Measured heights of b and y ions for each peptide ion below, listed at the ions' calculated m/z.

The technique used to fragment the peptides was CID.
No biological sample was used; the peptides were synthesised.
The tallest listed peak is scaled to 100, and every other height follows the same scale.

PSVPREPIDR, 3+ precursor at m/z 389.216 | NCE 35
175.119 11 = y1 / 185.092 8 = b2 / 250.645 2 = y4(2+) / 269.161 2 = b5(2+) / 284.160 3 = b3 /
290.146 1 = y2 / 333.682 7 = b6(2+) / 381.213 5 = b4 / 403.230 1 = y3 / 441.743 53 = y7(2+) /
491.277 40 = y8(2+) / 496.264 6 = b9(2+) / 500.283 7 = y4 / 534.793 100 = y9(2+) / 629.325 1 = y5

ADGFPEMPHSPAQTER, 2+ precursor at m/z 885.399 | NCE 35
304.162 3 = y2 / 391.161 3 = b4 / 405.209 5 = y3 / 463.228 5 = y8(2+) / 488.214 1 = b5 /
511.754 4 = y9(2+) / 533.268 2 = y4 / 577.275 6 = y10(2+) / 583.750 2 = b11(2+) / 617.257 4 = b6 /
690.322 100 = y12(2+) / 701.358 25 = y6 / 748.297 12 = b7 / 763.856 16 = y13(2+) / 788.390 17 = y7 /
792.367 53 = y14(2+) / 845.350 68 = b8 / 849.881 9 = y15(2+) / 925.449 4 = y8 / 982.409 14 = b9 /
1022.501 67 = y9 / 1069.441 18 = b10 / 1153.542 12 = y10 / 1237.531 2 = b12 / 1282.584 2 = y11 /
1365.589 2 = b13 / 1379.637 15 = y12 / 1595.679 4 = b15

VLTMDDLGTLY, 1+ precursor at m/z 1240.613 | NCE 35
560.275 4 = b5 / 566.318 4 = y5 / 675.302 8 = b6 / 681.345 2 = y6 / 788.386 18 = b7 /
845.407 14 = b8 / 927.413 4 = y8 / 946.455 45 = b9 / 1028.460 4 = y9 / 1059.539 100 = b10

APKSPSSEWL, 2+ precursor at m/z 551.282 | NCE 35
169.097 2 = b2 / 297.192 9 = b3 / 318.181 22 = y2 / 384.224 9 = b4 / 392.695 4 = b8(2+) /
447.224 1 = y3 / 481.277 2 = b5 / 485.735 100 = b9(2+) / 515.764 41 = y9(2+) / 534.256 7 = y4 /
568.309 4 = b6 / 655.341 6 = b7 / 718.341 11 = y6 / 784.384 61 = b8 / 805.373 17 = y7 /
933.468 9 = y8 / 970.463 11 = b9

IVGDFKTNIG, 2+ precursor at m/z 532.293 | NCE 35
189.123 2 = y2 / 213.160 21 = b2 / 270.181 2 = b3 / 385.208 8 = b4 / 404.214 1 = y4 /
426.217 1 = y8(2+) / 438.235 5 = b8(2+) / 475.751 9 = y9(2+) / 494.777 34 = b9(2+) / 679.377 9 = y6 /
794.404 4 = y7 / 851.426 100 = y8 / 875.462 12 = b8 / 950.494 4 = y9

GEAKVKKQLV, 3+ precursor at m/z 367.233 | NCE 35
118.086 2 = y1 / 187.071 15 = b2 / 231.170 1 = y2 / 308.213 2 = y5(2+) / 357.747 7 = y6(2+) /
386.203 2 = b4 / 421.795 7 = y7(2+) / 435.264 2 = b8(2+) / 457.313 100 = y8(2+) / 485.272 1 = b5 /
487.324 3 = y4 / 491.806 20 = b9(2+) / 521.835 3 = y9(2+) / 615.419 2 = y5 / 714.487 2 = y6

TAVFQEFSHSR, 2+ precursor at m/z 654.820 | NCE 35
262.151 11 = y2 / 272.160 13 = b3 / 381.680 3 = y6(2+) / 399.210 14 = y3 / 419.229 5 = b4 /
445.709 11 = y7(2+) / 486.242 37 = y4 / 519.244 48 = y8(2+) / 524.248 6 = b9(2+) / 547.287 6 = b5 /
567.764 2 = b10(2+) / 568.778 100 = y9(2+) / 604.296 13 = y10(2+) / 633.310 53 = y5 / 676.330 5 = b6 /
762.353 52 = y6 / 823.398 6 = b7 / 890.411 56 = y7 / 910.430 3 = b8 / 1037.480 51 = y8 /
1047.489 8 = b9 / 1134.521 8 = b10 / 1136.548 9 = y9

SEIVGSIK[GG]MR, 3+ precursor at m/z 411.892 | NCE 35
153.583 5 = y2(2+) / 175.119 4 = y1 / 217.082 36 = b2 / 274.652 10 = y3(2+) / 306.159 16 = y2 /
330.166 14 = b3 / 331.194 14 = y4(2+) / 374.710 11 = y5(2+) / 403.221 16 = y6(2+) / 429.234 5 = b4 /
452.755 42 = y7(2+) / 464.759 3 = b8(2+) / 486.256 2 = b5 / 509.297 100 = y8(2+) / 530.279 1 = b9(2+) /
548.297 16 = y3 / 573.288 6 = b6 / 661.381 2 = y4 / 686.372 1 = b7 / 805.435 11 = y6

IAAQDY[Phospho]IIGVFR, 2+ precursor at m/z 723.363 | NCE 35
256.166 3 = b3 / 322.187 67 = y2 / 384.224 6 = b4 / 421.256 14 = y3 / 478.277 100 = y4 /
499.251 7 = b5 / 591.361 42 = y5 / 595.784 33 = y9(2+) / 631.302 89 = y10(2+) / 666.821 16 = y11(2+) /
704.445 17 = y6 / 742.281 8 = b6 / 855.365 26 = b7 / 947.475 28 = y7 / 968.449 35 = b8 /
1025.470 11 = b9 / 1062.502 49 = y8 / 1124.539 46 = b10 / 1190.561 2 = y9 / 1261.598 8 = y10 /
1271.607 5 = b11 / 1332.635 1 = y11

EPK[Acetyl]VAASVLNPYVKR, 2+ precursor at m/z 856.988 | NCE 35
303.214 9 = y2 / 397.208 8 = b3 / 402.282 6 = y3 / 445.266 2 = y7(2+) / 496.277 3 = b4 /
538.317 1 = y9(2+) / 565.346 5 = y4 / 567.314 6 = b5 / 573.835 3 = y10(2+) / 609.354 10 = y11(2+) /
638.351 9 = b6 / 656.351 2 = b12(2+) / 658.888 14 = y12(2+) / 662.398 100 = y5 / 725.383 6 = b7 /
743.941 33 = y13(2+) / 769.932 2 = b14(2+) / 776.441 69 = y6 / 792.467 76 = y14(2+) / 824.451 19 = b8 /
889.525 82 = y7 / 937.535 8 = b9 / 988.594 39 = y8 / 1051.578 11 = b10 / 1075.626 81 = y9 /
1146.663 68 = y10 / 1148.631 3 = b11 / 1217.700 99 = y11 / 1311.694 2 = b12 / 1316.769 23 = y12 /
1410.763 4 = b13 / 1486.874 2 = y13 / 1538.858 4 = b14

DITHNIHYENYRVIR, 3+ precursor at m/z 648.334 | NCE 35
229.118 3 = b2 / 330.166 1 = b3 / 353.722 2 = y5(2+) / 387.271 2 = y3 / 410.743 13 = y6(2+) /
467.225 7 = b4 / 475.264 5 = y7(2+) / 556.796 18 = y8(2+) / 562.262 4 = b9(2+) / 581.268 9 = b5 /
619.283 2 = b10(2+) / 625.325 47 = y9(2+) / 681.867 41 = y10(2+) / 694.352 7 = b6 / 738.889 100 = y11(2+) /
778.866 2 = b12(2+) / 807.418 56 = y12(2+) / 820.479 2 = y6 / 828.400 3 = b13(2+) / 831.411 4 = b7 /
857.942 74 = y13(2+) / 884.942 10 = b14(2+) / 1123.517 3 = b9

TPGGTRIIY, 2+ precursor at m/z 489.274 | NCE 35
182.081 11 = y1 / 199.108 9 = b2 / 256.129 2 = b3 / 285.653 3 = b6(2+) / 295.165 5 = y2 /
313.151 1 = b4 / 342.195 12 = b7(2+) / 390.224 7 = y7(2+) / 398.737 55 = b8(2+) / 408.249 2 = y3 /
438.751 100 = y8(2+) / 564.350 2 = y4 / 570.299 3 = b6 / 665.398 4 = y5 / 683.383 15 = b7 /
722.420 7 = y6 / 779.441 37 = y7 / 796.468 19 = b8 / 876.494 2 = y8

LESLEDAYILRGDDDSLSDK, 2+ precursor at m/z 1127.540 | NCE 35
349.172 5 = y3 / 462.256 5 = y4 / 549.288 63 = y5 / 554.249 7 = y10(2+) / 572.293 2 = b5 /
610.791 8 = y11(2+) / 664.315 38 = y6 / 687.320 8 = b6 / 738.372 3 = b13(2+) / 758.357 7 = b7 /
779.342 27 = y7 / 784.384 42 = y14(2+) / 795.886 7 = b14(2+) / 841.897 17 = y15(2+) / 853.399 8 = b15(2+) /
894.369 12 = y8 / 896.915 10 = b16(2+) / 906.418 17 = y16(2+) / 921.420 10 = b8 / 951.390 28 = y9 /
953.457 10 = b17(2+) / 962.960 32 = y17(2+) / 1006.476 100 = y18(2+) / 1034.504 32 = b9 / 1054.487 27 = b19(2+) /
1070.998 40 = y19(2+) / 1107.491 28 = y10 / 1147.588 5 = b10 / 1220.575 38 = y11 / 1303.689 40 = b11 /
1333.659 17 = y12 / 1360.711 7 = b12 / 1475.738 35 = b13 / 1496.723 18 = y13 / 1567.760 53 = y14 /
1590.765 73 = b14 / 1682.787 10 = y15 / 1705.792 65 = b15 / 1792.824 12 = b16 / 1811.829 2 = y16 /
1905.908 17 = b17 / 1992.940 3 = b18